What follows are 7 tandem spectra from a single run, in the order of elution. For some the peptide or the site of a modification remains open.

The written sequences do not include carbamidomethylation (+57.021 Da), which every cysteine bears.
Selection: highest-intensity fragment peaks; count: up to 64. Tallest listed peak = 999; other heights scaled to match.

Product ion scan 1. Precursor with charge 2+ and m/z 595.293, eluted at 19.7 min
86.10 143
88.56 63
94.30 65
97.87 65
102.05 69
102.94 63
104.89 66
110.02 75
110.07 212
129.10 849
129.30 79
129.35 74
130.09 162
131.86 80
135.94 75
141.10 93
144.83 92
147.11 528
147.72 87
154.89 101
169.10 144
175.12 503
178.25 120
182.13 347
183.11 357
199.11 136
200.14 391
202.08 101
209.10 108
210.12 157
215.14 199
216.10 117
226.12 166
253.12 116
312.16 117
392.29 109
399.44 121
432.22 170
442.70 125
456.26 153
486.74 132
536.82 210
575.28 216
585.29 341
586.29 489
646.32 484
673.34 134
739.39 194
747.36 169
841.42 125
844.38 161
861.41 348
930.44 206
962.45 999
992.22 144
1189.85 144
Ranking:
1) QVTNTAE(+14.02)QER	85%
Ions assigned: 102.05 [imm(E)], 175.12 [y1], 200.14 [a2], 210.12 [b2-H2O], 312.16 [b3-NH3], 432.22 [y3], 575.28 [y4], 586.29 [prec-H2O 2+], 646.32 [y5], 747.36 [y6], 844.38 [y7-NH3], 861.41 [y7], 962.45 [y8]

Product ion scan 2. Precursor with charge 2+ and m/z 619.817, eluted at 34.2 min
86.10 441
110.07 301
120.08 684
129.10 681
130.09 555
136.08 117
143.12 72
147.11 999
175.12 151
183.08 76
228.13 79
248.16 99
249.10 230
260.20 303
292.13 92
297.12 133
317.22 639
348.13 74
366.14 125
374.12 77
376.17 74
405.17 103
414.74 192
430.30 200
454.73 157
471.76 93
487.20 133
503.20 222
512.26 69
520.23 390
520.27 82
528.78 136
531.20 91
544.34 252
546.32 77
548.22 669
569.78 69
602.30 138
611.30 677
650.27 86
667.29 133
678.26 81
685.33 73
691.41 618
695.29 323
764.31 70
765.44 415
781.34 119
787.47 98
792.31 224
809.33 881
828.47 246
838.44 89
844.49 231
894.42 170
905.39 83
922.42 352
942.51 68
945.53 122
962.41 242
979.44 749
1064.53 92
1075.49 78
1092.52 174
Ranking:
1) (-18.01)-EANNHFNIGLK	75%
Ions assigned: 86.10 [imm(L/I)], 110.07 [imm(H)], 120.08 [imm(F)], 129.10 [y1-H2O], 130.09 [y1-NH3], 147.11 [y1], 183.08 [b2], 228.13 [int(NI)], 260.20 [y2], 297.12 [b3], 317.22 [y3], 405.17 [b7 2+], 414.74 [y7 2+], 430.30 [y4], 471.76 [y8 2+], 512.26 [int(HFNI)], 520.23 [a5], 520.27 [y9-NH3 2+], 528.78 [y9 2+], 531.20 [b5-NH3], 544.34 [y5], 548.22 [b5], 611.30 [prec-NH3 2+], 667.29 [a6], 678.26 [b6-NH3], 691.41 [y6], 695.29 [b6], 781.34 [a7], 792.31 [b7-NH3], 809.33 [b7], 828.47 [y7], 894.42 [a8], 905.39 [b8-NH3], 922.42 [b8], 942.51 [y8], 962.41 [b9-NH3], 979.44 [b9], 1064.53 [a10], 1075.49 [b10-NH3], 1092.52 [b10]

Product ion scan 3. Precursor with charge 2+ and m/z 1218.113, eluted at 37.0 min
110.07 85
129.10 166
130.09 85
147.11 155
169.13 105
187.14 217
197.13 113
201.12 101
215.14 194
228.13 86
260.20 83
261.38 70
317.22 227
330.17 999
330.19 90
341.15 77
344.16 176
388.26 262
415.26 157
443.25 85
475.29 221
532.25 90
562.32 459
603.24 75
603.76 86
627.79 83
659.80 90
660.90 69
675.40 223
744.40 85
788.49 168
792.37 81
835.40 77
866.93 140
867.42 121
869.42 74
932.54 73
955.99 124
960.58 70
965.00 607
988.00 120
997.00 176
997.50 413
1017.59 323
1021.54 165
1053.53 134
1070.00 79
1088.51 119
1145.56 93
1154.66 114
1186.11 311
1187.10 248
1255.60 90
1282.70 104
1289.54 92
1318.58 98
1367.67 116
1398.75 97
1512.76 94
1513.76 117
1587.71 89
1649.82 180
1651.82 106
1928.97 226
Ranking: unidentified

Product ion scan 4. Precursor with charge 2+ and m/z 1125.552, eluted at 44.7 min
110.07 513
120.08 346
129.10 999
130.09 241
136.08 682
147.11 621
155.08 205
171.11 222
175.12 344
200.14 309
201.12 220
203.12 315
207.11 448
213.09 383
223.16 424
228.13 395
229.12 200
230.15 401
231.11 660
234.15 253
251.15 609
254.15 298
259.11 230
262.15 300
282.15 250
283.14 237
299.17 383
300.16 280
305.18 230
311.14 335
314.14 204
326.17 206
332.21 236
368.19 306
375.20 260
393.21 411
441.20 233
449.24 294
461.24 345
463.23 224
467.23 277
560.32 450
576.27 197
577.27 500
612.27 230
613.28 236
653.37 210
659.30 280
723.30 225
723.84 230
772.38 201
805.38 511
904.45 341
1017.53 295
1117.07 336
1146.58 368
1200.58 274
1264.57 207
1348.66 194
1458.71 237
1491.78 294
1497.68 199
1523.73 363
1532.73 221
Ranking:
1) TKYFINAFGEELIM(+15.99)DNAEK picked at isotope +1	85%
Ions assigned: 120.08 [imm(F)], 129.10 [y1-H2O], 130.09 [y1-NH3], 136.08 [imm(Y)], 147.11 [y1], 230.15 [b2], 375.20 [b3-H2O], 393.21 [b3], 461.24 [y4], 576.27 [y5], 577.27 [y5 13C], 653.37 [b5], 659.30 [y6-CH4SO], 723.30 [y6], 1200.58 [y11-CH4SO], 1264.57 [y11], 1532.73 [y14-CH4SO]

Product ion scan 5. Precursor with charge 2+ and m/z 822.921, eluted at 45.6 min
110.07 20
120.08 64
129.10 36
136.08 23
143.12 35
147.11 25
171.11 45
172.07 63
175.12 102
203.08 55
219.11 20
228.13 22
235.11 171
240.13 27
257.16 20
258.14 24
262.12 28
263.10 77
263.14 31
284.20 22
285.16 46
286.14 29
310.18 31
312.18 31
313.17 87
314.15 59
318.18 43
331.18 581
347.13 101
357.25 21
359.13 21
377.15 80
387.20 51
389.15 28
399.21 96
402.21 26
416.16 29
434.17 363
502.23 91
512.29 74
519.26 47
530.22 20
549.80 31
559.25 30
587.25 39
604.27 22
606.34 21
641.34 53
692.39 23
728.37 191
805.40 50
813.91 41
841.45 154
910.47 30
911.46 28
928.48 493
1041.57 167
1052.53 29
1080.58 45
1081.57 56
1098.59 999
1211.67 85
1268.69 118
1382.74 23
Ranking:
1) DFNGIGLSLSEISHR	99%
Ions assigned: 110.07 [imm(H)], 120.08 [imm(F)], 143.12 [int(GI-CO)], 171.11 [int(GI)], 172.07 [int(NG)], 175.12 [y1], 228.13 [int(GIG)], 235.11 [a2], 240.13 [int(GLS-H2O)], 258.14 [int(GLS)], 262.12 [int(FN)], 263.10 [b2], 284.20 [int(IGL)], 285.16 [int(NGI)], 312.18 [y2], 359.13 [b3-H2O], 377.15 [b3], 399.21 [y3], 416.16 [b4-H2O], 434.17 [b4], 512.29 [y4], 530.22 [b5-NH3], 549.80 [y10 2+], 587.25 [b6-NH3], 604.27 [b6], 606.34 [y11 2+], 641.34 [y5], 728.37 [y6], 813.91 [prec-H2O 2+], 841.45 [y7], 910.47 [y8-H2O], 911.46 [y8-NH3], 928.48 [y8], 1041.57 [y9], 1080.58 [y10-H2O], 1081.57 [y10-NH3], 1098.59 [y10], 1211.67 [y11], 1268.69 [y12], 1382.74 [y13]

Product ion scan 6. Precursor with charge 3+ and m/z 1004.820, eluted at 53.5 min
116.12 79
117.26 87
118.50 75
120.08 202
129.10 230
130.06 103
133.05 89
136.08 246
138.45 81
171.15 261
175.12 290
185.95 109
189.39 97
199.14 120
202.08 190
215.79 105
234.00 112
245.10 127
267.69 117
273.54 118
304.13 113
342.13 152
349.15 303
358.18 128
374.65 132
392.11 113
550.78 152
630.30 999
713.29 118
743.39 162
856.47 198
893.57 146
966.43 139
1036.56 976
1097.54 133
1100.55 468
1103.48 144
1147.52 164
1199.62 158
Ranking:
1) VVSNFFAPEDKWDNVYPM(+15.99)IIPGWDR picked at isotope +1	80%
2) VVSNFFAPEDKWDNVYP(+15.99)MIIPGWDR picked at isotope +1	5%
The peaks do not settle the modification site.
Ions assigned for the leading candidate: 120.08 [imm(F)], 136.08 [imm(Y)], 171.15 [a2], 175.12 [y1], 199.14 [b2], 202.08 [int(SN)], 245.10 [int(PM(+15.99))], 342.13 [int(PED)], 349.15 [int(SNF)], 550.78 [y9 2+], 630.30 [y5], 743.39 [y6], 856.47 [y7], 1036.56 [y9-CH4SO], 1100.55 [y9], 1199.62 [y10-CH4SO]

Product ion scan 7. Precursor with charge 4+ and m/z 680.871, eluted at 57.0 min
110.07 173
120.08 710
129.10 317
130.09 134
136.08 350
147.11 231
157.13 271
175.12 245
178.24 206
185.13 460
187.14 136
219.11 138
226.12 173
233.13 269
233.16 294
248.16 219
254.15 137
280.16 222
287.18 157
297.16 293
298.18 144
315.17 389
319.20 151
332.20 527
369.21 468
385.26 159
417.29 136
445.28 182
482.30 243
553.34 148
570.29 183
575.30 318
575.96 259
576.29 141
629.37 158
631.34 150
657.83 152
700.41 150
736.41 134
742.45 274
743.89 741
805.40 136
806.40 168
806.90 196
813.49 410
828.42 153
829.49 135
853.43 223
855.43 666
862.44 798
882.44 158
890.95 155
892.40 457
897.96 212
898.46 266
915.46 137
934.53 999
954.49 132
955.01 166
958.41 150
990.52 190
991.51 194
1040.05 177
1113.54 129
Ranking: unassigned

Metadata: The sample derives from Prevotella intermedia ATCC 25611 = DSM 20706. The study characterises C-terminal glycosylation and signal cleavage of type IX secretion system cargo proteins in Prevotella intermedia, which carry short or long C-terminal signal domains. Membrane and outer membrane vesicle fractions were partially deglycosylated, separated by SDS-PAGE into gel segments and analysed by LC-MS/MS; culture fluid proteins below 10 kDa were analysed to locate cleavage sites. Recorded for this sample: strain: ATCC 25611; medium: brain-heart infusion and tryptic soy broth with hemin, vitamin K and cysteine; time: 24 h growth. The peptides result from digestion with trypsin. Measured on Orbitrap Fusion Lumos.